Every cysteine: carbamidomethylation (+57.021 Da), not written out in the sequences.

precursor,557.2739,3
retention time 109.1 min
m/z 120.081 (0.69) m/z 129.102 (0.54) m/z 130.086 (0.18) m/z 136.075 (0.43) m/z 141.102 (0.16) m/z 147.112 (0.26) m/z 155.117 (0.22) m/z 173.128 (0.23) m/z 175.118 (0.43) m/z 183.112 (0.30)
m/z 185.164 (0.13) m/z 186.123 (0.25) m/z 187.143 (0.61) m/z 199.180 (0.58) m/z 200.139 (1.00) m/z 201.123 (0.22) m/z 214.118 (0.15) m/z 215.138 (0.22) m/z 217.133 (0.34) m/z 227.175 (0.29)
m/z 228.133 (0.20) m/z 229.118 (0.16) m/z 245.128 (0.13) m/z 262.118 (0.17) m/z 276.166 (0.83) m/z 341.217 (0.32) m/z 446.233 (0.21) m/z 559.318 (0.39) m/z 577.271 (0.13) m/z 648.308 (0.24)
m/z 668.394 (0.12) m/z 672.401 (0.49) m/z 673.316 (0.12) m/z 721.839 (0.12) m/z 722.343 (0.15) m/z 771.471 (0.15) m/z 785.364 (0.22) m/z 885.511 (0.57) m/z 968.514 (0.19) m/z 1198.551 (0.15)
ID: NLPFNGELHAWDTR - 99%
Mods: none
Precursor error: -0.6 ppm
Backbone bonds with an ion: 8 of 13
Protein: Thimet oligopeptidase (THOP1, A0A671VJU2)
Identified fragments: immonium F 120.081, y1 175.118, a2 200.139, b2 228.133, y2 276.166, y4 577.271, y5 648.308, y11++ 673.316, y12++ 721.839, y12++ 13C 722.343, y6 785.364, y10 1198.551
Probable co-eluting peptide: LLNVLLAAER, charge 2, m/z 556.34; its peaks: b2 227.175, b3 341.217, y4 446.233, y5 559.318, y6 672.401, y7 771.471, y8 885.511

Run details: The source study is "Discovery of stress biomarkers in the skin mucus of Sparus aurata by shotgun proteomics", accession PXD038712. Organism of origin: Sparus aurata. Sample conditions: material: skin mucus; treatment: hypoxia. Protein digestion was performed with trypsin. The experiment used Q Exactive as its mass spectrometer.